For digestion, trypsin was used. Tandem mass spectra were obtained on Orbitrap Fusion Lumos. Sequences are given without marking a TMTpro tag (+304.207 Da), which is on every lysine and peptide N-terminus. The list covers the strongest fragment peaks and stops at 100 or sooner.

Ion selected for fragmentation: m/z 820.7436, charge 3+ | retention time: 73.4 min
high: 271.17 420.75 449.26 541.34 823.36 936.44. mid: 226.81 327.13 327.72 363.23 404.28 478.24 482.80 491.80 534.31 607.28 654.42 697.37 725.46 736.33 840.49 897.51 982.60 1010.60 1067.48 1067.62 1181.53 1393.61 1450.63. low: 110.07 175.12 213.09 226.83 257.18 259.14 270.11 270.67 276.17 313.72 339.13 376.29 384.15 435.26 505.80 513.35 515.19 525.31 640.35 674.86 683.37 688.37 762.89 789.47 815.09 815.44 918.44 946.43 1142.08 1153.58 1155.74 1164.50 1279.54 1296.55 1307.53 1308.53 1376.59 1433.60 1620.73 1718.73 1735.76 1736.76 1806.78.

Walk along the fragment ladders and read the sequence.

Given a precursor m/z of 820.7436 and a charge of 3+, the neutral mass equals 2459.209 Da.

y ladder from the C-terminus, baseline water + proton = 19.018:
y1 175.12: +156.10 = R
y2 276.17: +101.05 = T
y4 478.24: +202.07 = a gap, perhaps A + M, or C + V, or D + S
y5 607.28: +129.04 = E
y6 736.33: +129.05 = E
y7 823.36: +87.03 = S
y8 936.44: +113.08 = L/I
y9 1067.48: +131.04 = M
y10 1181.53: +114.05 = N
y11 1296.55: +115.02 = D
y12 1393.61: +97.06 = P
y13 1450.63: +57.02 = G
y15 1620.73: +170.10 = a gap, perhaps A + V, or G + L/I
y16 1735.76: +115.03 = D
y17 1806.78: +71.02 = A
From the end of the y ladder to the whole peptide (MH+): 653.44 = residues not identified by this step

b ladder, starting at 1.007 for a proton, read from the N-terminus:
b1 404.28: +403.27 = V with the terminal +304.21
b2 541.34: +137.06 = H
b3 654.42: +113.08 = L/I
b4 725.46: +71.04 = A
b5 840.49: +115.03 = D
b6 897.51: +57.02 = G
b7 1010.60: +113.09 = L/I
b8 1067.62: +57.02 = G

The steps fix VHLADGLGPDNMLSEE(202.07 Da)TR, where a mass stands for residues that they leave open. Each L may be isoleucine.

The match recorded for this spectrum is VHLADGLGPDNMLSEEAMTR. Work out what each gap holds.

AM accounts for the 202.07 gap (calc. 202.078).
Whole peptide: calculated 2459.211 Da, measured 2459.209.

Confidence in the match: high
Assignments:
110.07  imm(H)
175.12  y1
213.09  internal-PD
259.14  y2-NH3
270.11  internal-GPD
271.17  b2++
276.17  y2
327.13  internal-PDN
327.72  b3++
363.23  b4++
376.29  a1
384.15  internal-GPDN
404.28  b1
420.75  b5++
449.26  b6++
478.24  y4
505.80  b7++
513.35  a2
525.31  b8-H2O++
534.31  b8++
541.34  b2
607.28  y5
640.35  b10++
654.42  b3
688.37  b11-H2O++
697.37  b11++
725.46  b4
736.33  y6
762.89  b12++
823.36  y7
840.49  b5
897.51  b6
918.44  y8-H2O
936.44  y8
982.60  a7
1010.60  b7
1067.48  y9
1067.62  b8
1164.50  y10-NH3
1181.53  y10
1279.54  y11-NH3
1296.55  y11
1376.59  y12-NH3
1393.61  y12
1433.60  y13-NH3
1450.63  y13
1620.73  y15
1718.73  y16-NH3
1735.76  y16
1736.76  y16 M+1
1806.78  y17